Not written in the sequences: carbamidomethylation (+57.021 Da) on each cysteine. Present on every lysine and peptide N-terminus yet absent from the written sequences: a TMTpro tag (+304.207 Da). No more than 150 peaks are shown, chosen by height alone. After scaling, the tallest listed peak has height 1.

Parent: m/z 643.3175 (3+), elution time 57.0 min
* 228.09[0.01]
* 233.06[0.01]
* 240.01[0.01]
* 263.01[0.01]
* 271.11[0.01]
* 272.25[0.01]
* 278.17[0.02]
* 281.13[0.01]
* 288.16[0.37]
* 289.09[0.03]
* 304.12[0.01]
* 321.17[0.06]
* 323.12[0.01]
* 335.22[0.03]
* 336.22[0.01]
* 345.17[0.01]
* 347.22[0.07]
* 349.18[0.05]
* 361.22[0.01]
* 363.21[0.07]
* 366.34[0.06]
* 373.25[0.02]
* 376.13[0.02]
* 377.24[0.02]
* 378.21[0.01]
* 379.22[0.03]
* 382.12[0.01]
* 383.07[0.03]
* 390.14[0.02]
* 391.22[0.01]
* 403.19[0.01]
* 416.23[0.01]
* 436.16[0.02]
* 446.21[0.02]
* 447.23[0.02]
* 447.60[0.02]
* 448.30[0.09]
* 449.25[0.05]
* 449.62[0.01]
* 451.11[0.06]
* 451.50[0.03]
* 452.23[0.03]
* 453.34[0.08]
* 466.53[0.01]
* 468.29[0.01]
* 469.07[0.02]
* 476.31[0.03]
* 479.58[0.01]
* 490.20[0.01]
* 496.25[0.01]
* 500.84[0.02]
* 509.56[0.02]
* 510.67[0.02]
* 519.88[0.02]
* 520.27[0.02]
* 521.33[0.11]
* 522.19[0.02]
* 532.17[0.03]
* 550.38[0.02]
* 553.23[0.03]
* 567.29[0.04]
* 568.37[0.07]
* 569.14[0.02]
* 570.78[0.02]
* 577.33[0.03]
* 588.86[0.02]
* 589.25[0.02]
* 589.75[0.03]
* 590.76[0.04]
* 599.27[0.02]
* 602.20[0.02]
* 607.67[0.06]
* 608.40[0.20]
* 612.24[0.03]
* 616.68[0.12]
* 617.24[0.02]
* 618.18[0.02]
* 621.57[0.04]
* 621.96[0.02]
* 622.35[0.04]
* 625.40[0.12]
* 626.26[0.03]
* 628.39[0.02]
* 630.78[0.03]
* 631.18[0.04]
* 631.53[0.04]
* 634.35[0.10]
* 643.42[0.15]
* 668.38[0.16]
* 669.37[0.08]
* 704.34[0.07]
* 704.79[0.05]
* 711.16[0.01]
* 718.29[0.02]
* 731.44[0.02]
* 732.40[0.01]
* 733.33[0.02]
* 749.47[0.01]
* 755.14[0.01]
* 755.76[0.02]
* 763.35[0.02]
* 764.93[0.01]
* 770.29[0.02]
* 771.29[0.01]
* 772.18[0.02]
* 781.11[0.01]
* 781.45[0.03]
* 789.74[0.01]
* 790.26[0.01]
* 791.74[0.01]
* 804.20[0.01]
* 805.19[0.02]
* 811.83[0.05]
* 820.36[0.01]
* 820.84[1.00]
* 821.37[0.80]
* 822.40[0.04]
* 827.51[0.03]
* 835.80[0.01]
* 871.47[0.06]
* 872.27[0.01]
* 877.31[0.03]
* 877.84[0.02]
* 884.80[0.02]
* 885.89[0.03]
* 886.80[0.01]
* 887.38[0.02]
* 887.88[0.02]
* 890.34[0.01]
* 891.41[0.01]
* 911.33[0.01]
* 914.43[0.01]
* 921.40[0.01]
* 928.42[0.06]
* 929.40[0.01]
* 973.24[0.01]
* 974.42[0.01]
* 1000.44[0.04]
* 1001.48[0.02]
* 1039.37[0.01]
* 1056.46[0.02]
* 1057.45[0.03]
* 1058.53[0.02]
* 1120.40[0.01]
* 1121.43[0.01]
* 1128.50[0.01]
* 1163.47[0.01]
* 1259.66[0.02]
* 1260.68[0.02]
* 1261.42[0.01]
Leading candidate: TDFPYETTHEDIR - near certain
Modified residues: only the fixed ones; Chemical formula: C79[13C]7H127N19[15N]2O29; Calculated monoisotopic mass: 1926.9284 Da; Error: +1.2 ppm; Share of listed intensity explained: 31%; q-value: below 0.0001; Protein match: Xaa-Pro dipeptidyl-peptidase C-terminal domain-containing protein (KY5_4726c, A0A291QE41); Position in protein: 9-21; Species: Streptomyces formicae; Measured neutral mass: 1926.931 Da; Stretches of unproven order: T1-D2, P4-Y5, T7-D11, I12-R13
Peak identities:
288.16: y2
521.33: b2
522.19: b2 isotope
668.38: b3
704.34: y11^2+
820.84: b11^2+
871.47: y7
928.42: b5
929.40: b5 isotope
1000.44: y8
1001.48: y8 isotope
1057.45: b6
1058.53: b6 isotope
1260.68: y10

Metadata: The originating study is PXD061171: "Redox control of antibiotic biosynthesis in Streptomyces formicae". The material is from Streptomyces formicae. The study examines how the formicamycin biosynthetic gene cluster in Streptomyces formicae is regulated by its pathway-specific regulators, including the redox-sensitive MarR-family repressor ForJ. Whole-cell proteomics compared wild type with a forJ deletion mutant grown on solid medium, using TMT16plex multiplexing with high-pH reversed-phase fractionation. Experimental condition: material: whole-cell biomass; medium: SFM agar; time: 5 days growth. Digestion was done with trypsin. Which instrument and fragmentation? Orbitrap Eclipse and CID. Fragment tolerance: 0.5 m/z.